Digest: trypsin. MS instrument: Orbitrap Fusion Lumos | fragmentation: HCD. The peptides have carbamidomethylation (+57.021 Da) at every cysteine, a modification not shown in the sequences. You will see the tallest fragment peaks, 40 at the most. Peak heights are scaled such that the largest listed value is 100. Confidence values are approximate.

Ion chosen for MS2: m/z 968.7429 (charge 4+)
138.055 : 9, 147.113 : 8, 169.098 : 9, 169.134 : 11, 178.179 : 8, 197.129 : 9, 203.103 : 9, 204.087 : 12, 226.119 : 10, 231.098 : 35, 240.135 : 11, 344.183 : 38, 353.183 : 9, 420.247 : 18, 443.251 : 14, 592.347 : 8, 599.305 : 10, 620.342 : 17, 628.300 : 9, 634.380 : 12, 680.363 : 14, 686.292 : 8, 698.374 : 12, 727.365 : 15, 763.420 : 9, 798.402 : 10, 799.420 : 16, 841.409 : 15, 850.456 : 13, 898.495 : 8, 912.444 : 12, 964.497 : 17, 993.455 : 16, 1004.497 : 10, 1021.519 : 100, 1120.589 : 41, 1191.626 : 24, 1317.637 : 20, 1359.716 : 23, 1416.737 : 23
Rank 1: TELVSSVTVAPVTSENVNPVCSGGAGPAAVGNSETLSSVK
Posterior probability: 90%
Close rivals: none
Elemental formula: C162H271N45O62S | Monoisotopic mass: 3870.9157 Da | Precursor mass error: +6.9 ppm | Bond coverage: 14 of 39 | Protein's organism: Mus musculus | Observed mass: 3870.942 Da | Order not fixed by the main ion series: T1-E2, S5-A25, P27-A28, T35-L36, S37-V39
Ion assignments: 147.113: y1, 169.098: internal AP, 169.134: internal PV-CO, 197.129: internal PV, 203.103: a2, 226.119: internal AGP, 231.098: b2, 240.135: internal PAA, 344.183: b3, 420.247: y4, 443.251: b4, 599.305: b6-H2O, 628.300: internal PVTSEN, 634.380: y6, 680.363: y14(2+), 698.374: b7-H2O, 763.420: y7, 799.420: b8-H2O, 850.456: y8, 898.495: b9-H2O, 964.497: y9, 1004.497: y10-NH3, 1021.519: y10, 1120.589: y11, 1191.626: y12, 1359.716: y14, 1416.737: y15